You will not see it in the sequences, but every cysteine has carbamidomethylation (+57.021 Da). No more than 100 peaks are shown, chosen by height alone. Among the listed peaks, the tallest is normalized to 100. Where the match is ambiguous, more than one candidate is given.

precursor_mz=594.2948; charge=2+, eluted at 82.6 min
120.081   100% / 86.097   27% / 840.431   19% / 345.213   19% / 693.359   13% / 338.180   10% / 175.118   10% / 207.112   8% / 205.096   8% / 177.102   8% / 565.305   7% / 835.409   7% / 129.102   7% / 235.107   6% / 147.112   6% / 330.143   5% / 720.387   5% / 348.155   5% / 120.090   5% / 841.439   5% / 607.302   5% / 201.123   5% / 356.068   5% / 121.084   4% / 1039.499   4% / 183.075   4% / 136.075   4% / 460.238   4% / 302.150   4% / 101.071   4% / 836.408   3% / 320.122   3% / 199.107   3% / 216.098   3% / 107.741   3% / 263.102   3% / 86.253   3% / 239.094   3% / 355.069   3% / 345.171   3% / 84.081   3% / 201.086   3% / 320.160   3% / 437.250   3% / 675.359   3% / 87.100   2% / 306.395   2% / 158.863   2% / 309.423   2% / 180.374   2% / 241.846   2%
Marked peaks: 101.071 (imm. Q); 120.081 (imm. F); 121.084 (imm. F iso1); 136.075 (imm. Y); 175.118 (y(1)); 183.075 (b(2)-H2O); 201.086 (b(2)); 207.112 (int(SF-CO)); 235.107 (int(SF)); 320.160 (a(3)); 330.143 (b(3)-H2O); 338.180 (y(2)); 348.155 (b(3)); 437.250 (y(3)); 565.305 (y(4)); 693.359 (y(5)); 840.431 (y(6)); 841.439 (y(6) iso1)
Rank 1: (ac)-ASFFQQVYR
Reliability: confident, 99%
Also possible: none
Molecular formula: C56H78N14O15; Precursor error: -1.7 ppm; Matched intensity: 56%; Bond coverage: 7 of 8; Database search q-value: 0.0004; Order not shown by the fragments: A1-S2

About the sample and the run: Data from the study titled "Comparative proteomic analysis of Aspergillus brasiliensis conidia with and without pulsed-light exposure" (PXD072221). Derived from Aspergillus brasiliensis CBS 101740. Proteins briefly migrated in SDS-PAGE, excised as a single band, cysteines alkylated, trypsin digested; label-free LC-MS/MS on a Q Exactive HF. Sample details: strain: CBS 101740; material: conidia; treatment: untreated control; dose: 0 J/cm2. Proteins were proteolysed with trypsin. Measured on Q Exactive HF.